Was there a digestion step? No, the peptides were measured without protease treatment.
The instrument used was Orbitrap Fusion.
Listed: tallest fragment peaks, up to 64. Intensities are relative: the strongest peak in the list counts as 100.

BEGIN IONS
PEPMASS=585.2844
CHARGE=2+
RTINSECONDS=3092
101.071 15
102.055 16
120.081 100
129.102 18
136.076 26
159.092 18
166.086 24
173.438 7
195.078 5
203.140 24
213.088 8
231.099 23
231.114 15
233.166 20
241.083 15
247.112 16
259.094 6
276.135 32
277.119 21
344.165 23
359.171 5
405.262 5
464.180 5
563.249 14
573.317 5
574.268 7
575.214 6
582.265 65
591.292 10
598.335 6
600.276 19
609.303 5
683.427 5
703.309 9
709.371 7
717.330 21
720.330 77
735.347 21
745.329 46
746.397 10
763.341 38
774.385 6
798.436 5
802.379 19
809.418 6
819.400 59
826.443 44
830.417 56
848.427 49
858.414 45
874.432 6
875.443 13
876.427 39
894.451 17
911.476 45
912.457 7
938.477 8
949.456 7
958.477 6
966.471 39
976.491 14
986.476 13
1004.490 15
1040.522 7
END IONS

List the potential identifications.
EEGQRYIQF, probability 99%

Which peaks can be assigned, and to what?
166.086 -> y1+ | 911.476 -> y7+ | 1040.522 -> y8+ | 259.094 -> b2+ | 600.276 -> b5+ | 763.341 -> b6+ | 876.427 -> b7+ | 1004.490 -> b8+ | 276.135 -> y2-H2O+ | 277.119 -> y2-NH3+ | 709.371 -> y5-NH3+ | 894.451 -> y7-NH3+ | 241.083 -> b2-H2O+ | 582.265 -> b5-H2O+ | 745.329 -> b6-H2O+ | 858.414 -> b7-H2O+ | 986.476 -> b8-H2O+ | 102.055 -> a1+ | 231.099 -> a2+ | 735.347 -> a6+ | 848.427 -> a7+ | 976.491 -> a8+ | 101.071 -> imm. Q | 120.081 -> imm. F | 136.076 -> imm. Y

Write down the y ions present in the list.
y1, y7 and y8.